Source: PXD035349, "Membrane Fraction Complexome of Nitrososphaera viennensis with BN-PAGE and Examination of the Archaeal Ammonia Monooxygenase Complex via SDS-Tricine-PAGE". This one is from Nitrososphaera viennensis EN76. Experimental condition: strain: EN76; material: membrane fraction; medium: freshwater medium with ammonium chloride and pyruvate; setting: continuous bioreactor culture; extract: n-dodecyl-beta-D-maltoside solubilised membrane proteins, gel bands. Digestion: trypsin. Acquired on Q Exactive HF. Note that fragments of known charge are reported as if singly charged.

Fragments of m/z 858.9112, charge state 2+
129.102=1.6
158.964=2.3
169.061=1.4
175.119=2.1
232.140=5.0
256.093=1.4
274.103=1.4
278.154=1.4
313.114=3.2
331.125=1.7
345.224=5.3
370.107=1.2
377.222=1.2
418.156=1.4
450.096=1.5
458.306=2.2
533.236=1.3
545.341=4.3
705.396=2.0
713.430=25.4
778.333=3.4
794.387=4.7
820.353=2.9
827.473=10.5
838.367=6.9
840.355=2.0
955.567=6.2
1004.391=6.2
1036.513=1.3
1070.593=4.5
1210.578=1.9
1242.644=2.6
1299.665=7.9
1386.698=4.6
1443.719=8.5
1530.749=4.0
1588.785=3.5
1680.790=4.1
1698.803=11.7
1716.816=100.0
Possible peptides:
- [+42.0106]-SGSGSGGDDKNPASIIGR (confidence 0.99)
Chemical formula: C68H113N23O29
Precursor error: +0.2 ppm
Share of listed intensity explained: 81%
Bond coverage: 15 of 17
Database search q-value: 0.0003
Protein: Uncharacterized protein (NVIE_022840, A0A060HN04)
Location: 2-19
Taxon: Nitrososphaera viennensis
Observed mass: 1715.808 Da
What each peak is:
175.119: y1
232.140: y2
345.224: y3
458.306: y4
545.341: y5
713.430: y7
827.473: y8
955.567: y9
1070.593: y10
1242.644: y12
1299.665: y13
1386.698: y14
1443.719: y15
1530.749: y16
794.387: y17++
274.103: b3
331.125: b4
418.156: b5
1004.391: b11
169.061: b2-H2O
256.093: b3-H2O
313.114: b4-H2O
1716.816: precursor